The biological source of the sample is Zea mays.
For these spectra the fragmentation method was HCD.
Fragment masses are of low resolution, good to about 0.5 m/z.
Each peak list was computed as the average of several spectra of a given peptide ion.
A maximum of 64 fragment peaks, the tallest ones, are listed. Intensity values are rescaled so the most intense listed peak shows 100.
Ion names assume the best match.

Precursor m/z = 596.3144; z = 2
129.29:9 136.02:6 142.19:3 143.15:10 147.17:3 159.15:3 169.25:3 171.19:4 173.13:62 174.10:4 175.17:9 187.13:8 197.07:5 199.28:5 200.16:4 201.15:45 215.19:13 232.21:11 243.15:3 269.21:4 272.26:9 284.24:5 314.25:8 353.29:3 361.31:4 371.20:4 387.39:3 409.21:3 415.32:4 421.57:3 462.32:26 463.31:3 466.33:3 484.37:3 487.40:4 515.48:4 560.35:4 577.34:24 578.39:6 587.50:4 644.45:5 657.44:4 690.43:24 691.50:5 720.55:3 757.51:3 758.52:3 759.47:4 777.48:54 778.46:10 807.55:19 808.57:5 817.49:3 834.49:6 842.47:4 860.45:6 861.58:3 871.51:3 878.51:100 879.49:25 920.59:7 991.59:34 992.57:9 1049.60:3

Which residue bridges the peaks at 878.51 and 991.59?
The spacing of 113.08 matches leucine or isoleucine (L/I), whose residue mass is 113.08.

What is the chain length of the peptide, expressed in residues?
11 residues long.

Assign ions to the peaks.
y(1) +R: 175.17
y(2) +G: 232.21
y(3) +E: 361.31
y(4) +T: 462.32
y(5) +D: 577.34
y(6) +L: 690.43
y(7) +S: 777.48
y(8) +T: 878.51
y(9) +I: 991.59
b(2) +SL: 201.15
b(3) +I: 314.25
b(4) +T: 415.32
y(2)-NH3: 215.19
y(5)-NH3: 560.35
y(7)-H2O: 759.47
y(8)-H2O: 860.45
b(5)-H2O: 484.37
a(2): 173.13
a(4): 387.39
y(4) isotope: 463.31
y(5) isotope: 578.39
y(6) isotope: 691.50
y(7) isotope: 778.46
y(8)-H2O isotope: 861.58
y(8) isotope: 879.49
y(9) isotope: 992.57

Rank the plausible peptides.
* SLITSLDTEGR: 99%

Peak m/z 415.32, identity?
m/z 415.32 corresponds to b(4), i.e. the first 4 residues (SLIT), charge 1+.